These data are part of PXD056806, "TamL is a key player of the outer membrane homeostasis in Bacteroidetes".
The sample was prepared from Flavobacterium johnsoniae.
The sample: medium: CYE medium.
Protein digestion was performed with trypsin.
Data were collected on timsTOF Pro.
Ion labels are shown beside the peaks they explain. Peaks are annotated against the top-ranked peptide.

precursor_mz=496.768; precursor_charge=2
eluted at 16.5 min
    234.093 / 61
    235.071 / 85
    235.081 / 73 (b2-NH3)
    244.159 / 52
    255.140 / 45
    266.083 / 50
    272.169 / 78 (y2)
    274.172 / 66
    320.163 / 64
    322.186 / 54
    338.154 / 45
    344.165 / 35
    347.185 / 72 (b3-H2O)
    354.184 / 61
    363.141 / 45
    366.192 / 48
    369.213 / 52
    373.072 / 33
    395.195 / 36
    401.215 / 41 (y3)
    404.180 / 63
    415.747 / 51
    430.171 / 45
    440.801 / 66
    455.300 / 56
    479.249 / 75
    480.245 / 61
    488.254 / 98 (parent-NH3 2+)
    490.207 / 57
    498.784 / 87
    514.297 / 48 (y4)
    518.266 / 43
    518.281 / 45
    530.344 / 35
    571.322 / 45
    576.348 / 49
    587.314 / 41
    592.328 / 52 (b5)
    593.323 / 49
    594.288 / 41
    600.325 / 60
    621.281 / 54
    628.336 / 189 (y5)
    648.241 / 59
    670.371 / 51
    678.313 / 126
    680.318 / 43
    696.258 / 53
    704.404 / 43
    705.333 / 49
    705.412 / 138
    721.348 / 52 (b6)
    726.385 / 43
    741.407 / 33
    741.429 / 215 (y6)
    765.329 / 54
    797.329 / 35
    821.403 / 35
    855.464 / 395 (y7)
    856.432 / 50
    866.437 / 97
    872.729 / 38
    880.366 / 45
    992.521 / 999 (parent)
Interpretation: HNLNIEPR
Reliability: 99%
Mods: none | Explained intensity: 45% | Backbone bonds with an ion: 6 of 7 | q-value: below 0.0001 | Protein match: 2Fe-2S ferredoxin (BKM63_20310, A0A1J7BNM4) | Precursor neutral mass: 991.521 Da | Order not shown by the fragments: P7-R8